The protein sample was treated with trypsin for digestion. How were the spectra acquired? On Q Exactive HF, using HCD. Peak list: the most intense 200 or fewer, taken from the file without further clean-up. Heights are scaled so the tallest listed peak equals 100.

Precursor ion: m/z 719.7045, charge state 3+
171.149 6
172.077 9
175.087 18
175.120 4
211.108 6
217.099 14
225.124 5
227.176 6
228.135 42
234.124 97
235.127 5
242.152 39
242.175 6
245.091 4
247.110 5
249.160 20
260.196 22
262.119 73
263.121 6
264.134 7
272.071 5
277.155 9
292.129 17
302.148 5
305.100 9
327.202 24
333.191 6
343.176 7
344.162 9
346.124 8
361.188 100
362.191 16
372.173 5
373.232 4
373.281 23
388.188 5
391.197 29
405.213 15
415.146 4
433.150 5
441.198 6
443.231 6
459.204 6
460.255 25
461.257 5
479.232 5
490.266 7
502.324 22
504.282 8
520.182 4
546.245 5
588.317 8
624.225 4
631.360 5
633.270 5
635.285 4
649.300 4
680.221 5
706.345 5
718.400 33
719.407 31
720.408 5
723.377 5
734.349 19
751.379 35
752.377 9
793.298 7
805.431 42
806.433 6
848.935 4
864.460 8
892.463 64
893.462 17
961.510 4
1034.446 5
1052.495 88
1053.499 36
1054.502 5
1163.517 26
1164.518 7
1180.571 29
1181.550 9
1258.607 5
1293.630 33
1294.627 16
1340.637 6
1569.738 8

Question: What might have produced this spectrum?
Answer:
  NFVVQYILQC[Carbamidomethyl]SSSEELLK, 0.99

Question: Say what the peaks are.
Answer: 227.176: IL internal, 228.135: VQ internal, 234.124: a2, 235.127: a2+i, 242.152: LQ internal, 245.091: b2-17, 249.160: YI-28 internal, 260.196: y2, 262.119: b2, 263.121: b2+i, 264.134: QY-28 internal, 277.155: YI internal, 292.129: QY internal, 327.202: VVQ internal, 333.191: a3, 343.176: b3-18, 344.162: b3-17, 346.124: SEE internal, 361.188: b3, 362.191: b3+i, 373.281: y3, 391.197: VQY internal, 405.213: QYI internal, 443.231: b4-17, 460.255: b4, 461.257: b4+i, 490.266: VVQY internal, 502.324: y4, 504.282: VQYI internal, 588.317: b5, 734.349: b6-17, 751.379: b6, 752.377: b6+i, 805.431: y7, 806.433: y7+i, 864.460: b7, 892.463: y8, 893.462: y8+i, 1052.495: y9, 1053.499: y9+i, 1054.502: y9+2i, 1163.517: y10-17, 1164.518: y10-17+i, 1293.630: y11, 1294.627: y11+i